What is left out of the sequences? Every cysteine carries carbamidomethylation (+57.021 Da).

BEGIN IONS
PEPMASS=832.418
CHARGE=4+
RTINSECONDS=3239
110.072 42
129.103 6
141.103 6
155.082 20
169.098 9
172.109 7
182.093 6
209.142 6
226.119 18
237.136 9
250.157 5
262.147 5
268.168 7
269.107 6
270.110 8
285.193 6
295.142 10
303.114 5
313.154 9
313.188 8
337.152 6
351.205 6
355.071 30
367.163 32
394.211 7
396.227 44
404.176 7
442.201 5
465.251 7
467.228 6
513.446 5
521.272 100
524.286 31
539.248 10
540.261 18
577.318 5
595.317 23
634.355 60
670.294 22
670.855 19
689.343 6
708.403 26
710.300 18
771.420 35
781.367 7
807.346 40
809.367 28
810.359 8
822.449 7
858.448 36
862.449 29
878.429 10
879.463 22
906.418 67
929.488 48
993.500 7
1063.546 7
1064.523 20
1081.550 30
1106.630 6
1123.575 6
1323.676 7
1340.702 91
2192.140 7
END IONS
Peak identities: y2 = 262.147 | y5 = 521.272 | y6 = 634.355 | y7 = 771.420 | y8 = 858.448 | y9 = 929.488 | y9++ = 465.251 | y14 = 1340.702 | y14++ = 670.855 | y23++ = 1123.575 | b2 = 155.082 | b3 = 268.168 | b4 = 396.227 | b5 = 524.286 | b6 = 595.317 | b7 = 708.403 | b8 = 822.449 | b9 = 879.463 | b11 = 1081.550 | y14-NH3 = 1323.676 | b3-H2O = 250.157 | b6-H2O = 577.318 | b9-NH3 = 862.449 | b10-NH3 = 993.500 | b11-H2O = 1063.546 | b11-NH3 = 1064.523 | AP-CO internal = 141.103 | AP internal = 169.098 | HV-CO internal = 209.142 | PAG internal = 226.119 | HV internal = 237.136 | MH internal = 269.107 | PGD internal = 270.110 | NGM internal = 303.114 | PAGS internal = 313.154 | QAL internal = 313.188 | PPGD internal = 367.163 | PPGDTA internal = 539.248 | immonium H = 110.072
Leading candidate: PGLQQALNGMAPPGDTAMHVPAGSVASHLGTTSR - 90%
Modifications: none | Molecular formula: C140H228N44O46S2 | Matched intensity: 72% | Bonds covered: 16 of 33 | Measured neutral mass: 3325.643 Da

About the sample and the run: Origin (species): Homo sapiens. The spectra were recorded with HCD fragmentation.